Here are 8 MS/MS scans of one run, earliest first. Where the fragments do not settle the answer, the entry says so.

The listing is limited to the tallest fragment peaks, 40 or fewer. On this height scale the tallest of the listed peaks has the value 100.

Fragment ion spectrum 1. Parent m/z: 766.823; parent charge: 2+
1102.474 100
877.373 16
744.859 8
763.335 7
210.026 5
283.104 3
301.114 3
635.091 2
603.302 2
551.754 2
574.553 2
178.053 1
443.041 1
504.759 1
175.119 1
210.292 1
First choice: no peptide assigned

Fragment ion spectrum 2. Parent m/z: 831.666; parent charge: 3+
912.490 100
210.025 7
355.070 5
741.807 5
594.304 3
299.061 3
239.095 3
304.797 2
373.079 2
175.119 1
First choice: no peptide assigned

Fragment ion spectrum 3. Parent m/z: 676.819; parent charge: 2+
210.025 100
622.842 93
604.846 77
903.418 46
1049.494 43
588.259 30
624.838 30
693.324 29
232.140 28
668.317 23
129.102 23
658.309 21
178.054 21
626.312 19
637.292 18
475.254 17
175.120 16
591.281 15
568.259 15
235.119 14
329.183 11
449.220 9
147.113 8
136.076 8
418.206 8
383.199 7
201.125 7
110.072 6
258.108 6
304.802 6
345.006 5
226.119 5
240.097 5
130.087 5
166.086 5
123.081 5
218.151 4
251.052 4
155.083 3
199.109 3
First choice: no peptide assigned

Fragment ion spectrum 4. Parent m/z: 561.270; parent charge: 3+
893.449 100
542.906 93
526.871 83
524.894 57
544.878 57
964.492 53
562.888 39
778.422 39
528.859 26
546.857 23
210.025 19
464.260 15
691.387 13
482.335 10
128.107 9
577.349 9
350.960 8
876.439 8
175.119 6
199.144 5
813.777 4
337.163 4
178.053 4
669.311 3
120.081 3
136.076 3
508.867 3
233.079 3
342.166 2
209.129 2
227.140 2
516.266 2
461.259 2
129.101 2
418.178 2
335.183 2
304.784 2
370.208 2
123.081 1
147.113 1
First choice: none found

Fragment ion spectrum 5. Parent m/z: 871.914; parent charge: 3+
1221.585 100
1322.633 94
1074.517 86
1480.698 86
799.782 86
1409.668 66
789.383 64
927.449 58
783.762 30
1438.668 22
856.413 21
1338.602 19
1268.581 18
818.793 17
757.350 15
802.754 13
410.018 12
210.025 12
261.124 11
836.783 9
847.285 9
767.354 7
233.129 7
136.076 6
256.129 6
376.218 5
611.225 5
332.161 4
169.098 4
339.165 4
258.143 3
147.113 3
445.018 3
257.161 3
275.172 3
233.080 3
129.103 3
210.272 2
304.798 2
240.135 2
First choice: none found

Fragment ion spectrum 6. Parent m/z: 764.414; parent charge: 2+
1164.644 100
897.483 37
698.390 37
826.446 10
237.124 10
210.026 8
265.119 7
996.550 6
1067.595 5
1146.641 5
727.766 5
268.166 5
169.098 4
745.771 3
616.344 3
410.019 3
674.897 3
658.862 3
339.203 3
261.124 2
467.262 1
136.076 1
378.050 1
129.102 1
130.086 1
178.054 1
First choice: unknown

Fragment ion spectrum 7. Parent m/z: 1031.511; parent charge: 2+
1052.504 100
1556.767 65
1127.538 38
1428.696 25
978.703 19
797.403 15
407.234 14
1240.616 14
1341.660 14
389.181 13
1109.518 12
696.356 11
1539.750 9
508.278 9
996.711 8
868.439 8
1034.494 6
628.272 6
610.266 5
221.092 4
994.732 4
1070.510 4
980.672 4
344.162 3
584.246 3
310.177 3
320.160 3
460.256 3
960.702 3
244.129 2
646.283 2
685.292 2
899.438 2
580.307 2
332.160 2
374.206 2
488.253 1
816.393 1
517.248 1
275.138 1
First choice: not identified

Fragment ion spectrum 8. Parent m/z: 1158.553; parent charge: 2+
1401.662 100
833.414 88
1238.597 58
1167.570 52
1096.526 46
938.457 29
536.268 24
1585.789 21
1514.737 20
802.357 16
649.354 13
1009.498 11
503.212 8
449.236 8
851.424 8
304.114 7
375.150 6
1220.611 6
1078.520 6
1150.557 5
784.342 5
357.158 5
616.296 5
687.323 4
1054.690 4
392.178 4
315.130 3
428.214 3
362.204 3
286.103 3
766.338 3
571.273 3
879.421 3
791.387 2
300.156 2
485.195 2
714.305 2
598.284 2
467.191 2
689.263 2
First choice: unidentified

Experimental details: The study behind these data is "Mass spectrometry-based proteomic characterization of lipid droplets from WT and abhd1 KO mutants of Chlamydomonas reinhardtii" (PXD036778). Derived from Chlamydomonas reinhardtii. Conditions of this sample: material: isolated lipid droplets; treatment: nitrogen starvation; genotype: abhd1-2 knockout. Protease for the digest: trypsin. Mass spectrometer: Q Exactive HF.